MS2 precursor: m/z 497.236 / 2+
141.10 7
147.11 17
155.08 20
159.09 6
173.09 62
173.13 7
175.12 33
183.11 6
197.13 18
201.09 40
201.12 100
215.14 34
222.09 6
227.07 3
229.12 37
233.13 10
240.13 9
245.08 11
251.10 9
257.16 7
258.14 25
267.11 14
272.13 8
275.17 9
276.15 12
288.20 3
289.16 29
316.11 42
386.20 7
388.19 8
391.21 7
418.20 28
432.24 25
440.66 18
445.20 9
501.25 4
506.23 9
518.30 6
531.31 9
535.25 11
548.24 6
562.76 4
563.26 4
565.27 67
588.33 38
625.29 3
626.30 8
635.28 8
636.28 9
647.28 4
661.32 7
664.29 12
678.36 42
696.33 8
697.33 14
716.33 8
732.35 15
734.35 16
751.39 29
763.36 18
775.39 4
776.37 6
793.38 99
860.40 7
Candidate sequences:
- AEDLFENR: almost certain, 99%
Modifications: none
Elemental formula: C42H64N12O16
Calculated monoisotopic mass: 992.4563 Da
Share of listed intensity explained: 53%
Bond coverage: 6 of 7
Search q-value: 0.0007
Protein's organism: Rattus norvegicus
Residues the ladder does not order: A1-E2
Marked peaks:
- a2, 173.09
- y1, 175.12
- b2, 201.09
- internal-DL-CO, 201.12
- internal-ED-H2O, 227.07
- internal-DL, 229.12
- internal-ED, 245.08
- y2-NH3, 272.13
- y2, 289.16
- b3, 316.11
- y6-H2O²⁺, 388.19
- y3, 418.20
- y4-NH3, 548.24
- y4, 565.27
- y5, 678.36
- y6, 793.38

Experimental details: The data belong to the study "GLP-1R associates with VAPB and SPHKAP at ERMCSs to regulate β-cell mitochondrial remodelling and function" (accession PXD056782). The sample was taken from Rattus norvegicus. Proteolytic enzyme: trypsin. Spectra from Q Exactive, fragmentation method HCD.